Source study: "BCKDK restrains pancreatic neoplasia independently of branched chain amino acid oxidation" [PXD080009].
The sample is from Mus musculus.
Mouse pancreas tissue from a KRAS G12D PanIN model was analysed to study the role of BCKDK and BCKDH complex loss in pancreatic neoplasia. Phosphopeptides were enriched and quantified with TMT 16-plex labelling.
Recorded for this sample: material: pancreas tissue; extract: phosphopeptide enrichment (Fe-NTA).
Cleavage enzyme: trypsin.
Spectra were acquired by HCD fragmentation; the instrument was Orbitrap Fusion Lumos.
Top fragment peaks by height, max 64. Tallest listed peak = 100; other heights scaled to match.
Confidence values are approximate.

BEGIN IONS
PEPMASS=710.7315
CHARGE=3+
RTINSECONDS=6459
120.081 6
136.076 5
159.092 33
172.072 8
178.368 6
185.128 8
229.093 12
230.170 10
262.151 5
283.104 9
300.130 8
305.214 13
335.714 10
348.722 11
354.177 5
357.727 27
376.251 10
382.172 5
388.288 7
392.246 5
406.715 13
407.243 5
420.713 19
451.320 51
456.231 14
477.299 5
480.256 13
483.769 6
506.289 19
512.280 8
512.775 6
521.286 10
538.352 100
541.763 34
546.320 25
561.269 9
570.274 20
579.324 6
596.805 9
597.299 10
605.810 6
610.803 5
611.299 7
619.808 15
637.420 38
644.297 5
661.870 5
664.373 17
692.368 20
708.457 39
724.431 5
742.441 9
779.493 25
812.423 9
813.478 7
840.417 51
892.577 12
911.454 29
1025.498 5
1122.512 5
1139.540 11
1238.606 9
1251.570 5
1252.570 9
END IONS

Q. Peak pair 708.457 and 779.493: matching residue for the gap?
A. The two peaks differ by 71.036; this matches alanine (A), residue mass 71.037.

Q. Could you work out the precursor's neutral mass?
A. The value is 2129.173 Da, the product of (m/z − 1.00728) and 3.

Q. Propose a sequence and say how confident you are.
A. (tmtpro)-ATS(ph)PVANGGVLAAVSK(tmtpro) [high]

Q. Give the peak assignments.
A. 172.07 = internal NG, 185.13 = internal LA, 229.09 = internal NGG, 300.13 = internal ANGG, 305.21 = whole tag, 376.25 = b1, 451.32 = y1, 477.30 = b2, 538.35 = y2, 546.32 = b3-H3PO4, 637.42 = y3, 644.30 = b3, 708.46 = y4, 742.44 = b5-H3PO4, 779.49 = y5, 812.42 = a5, 813.48 = b6-H3PO4, 840.42 = b5, 892.58 = y6, 911.45 = b6, 1025.50 = b7, 1122.51 = b9-NH3, 1139.54 = b9, 1238.61 = b10

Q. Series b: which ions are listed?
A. b1, b2, b3, b5, b6, b7, b9 and b10.

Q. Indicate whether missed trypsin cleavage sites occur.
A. No, none.